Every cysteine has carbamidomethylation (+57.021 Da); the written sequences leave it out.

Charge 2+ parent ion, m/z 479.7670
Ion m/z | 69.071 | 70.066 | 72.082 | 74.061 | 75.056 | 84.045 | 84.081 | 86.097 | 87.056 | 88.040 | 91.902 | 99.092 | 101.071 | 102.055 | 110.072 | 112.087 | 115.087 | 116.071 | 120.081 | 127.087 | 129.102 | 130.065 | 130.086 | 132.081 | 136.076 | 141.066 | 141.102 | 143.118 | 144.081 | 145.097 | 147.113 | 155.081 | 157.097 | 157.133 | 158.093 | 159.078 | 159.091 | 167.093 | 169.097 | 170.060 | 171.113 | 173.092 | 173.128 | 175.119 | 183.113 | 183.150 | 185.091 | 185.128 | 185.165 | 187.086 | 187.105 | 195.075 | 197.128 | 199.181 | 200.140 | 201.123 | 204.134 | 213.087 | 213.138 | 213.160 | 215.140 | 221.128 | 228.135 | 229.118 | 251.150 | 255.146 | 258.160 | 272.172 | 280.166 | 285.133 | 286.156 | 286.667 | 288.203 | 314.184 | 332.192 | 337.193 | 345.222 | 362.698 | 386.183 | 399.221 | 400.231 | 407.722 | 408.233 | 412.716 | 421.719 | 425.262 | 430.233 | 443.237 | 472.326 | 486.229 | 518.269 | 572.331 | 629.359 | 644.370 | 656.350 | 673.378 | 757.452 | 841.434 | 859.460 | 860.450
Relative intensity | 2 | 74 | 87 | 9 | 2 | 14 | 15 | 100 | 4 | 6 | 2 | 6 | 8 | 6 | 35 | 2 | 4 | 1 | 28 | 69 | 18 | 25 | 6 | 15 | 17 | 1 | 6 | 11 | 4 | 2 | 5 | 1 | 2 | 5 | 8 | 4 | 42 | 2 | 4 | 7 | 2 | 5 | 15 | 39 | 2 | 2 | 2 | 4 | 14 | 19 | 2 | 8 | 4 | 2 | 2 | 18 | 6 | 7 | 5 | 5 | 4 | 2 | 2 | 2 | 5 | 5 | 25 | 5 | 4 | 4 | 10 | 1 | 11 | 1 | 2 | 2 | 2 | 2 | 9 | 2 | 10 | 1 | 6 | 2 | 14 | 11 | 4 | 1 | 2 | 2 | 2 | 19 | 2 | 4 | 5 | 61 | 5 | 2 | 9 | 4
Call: VWTFHLR 0.99
PTMs: none; Monoisotopic mass: 957.5185 Da; Error: +1.0 ppm; Observed mass: 957.519 Da; Residues the ladder does not order: none
Interpreted peaks:
- imm L/I, 86.097
- imm V, 72.082
- y5, 673.378
- imm W, 159.091
- y1, 175.119
- imm H, 110.072
- imm F, 120.081
- a2, 258.160
- y4, 572.331
- y6-NH3++, 421.719
- y3, 425.262
- y2, 288.203
- b2, 286.156
- imm T, 74.061
- y6, 859.460
- internal-TFH, 386.183
- y1-NH3, 158.093
- y3-NH3, 408.233
- y5-NH3, 656.350
- internal-HL, 251.150
- y6++, 430.233
- internal-FH, 285.133
- imm R-NH3, 112.087
- y5++, 337.193
- y4++, 286.667

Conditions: Proteolysis: trypsin. Fragment spectra were generated by HCD and measured on Q Exactive HF.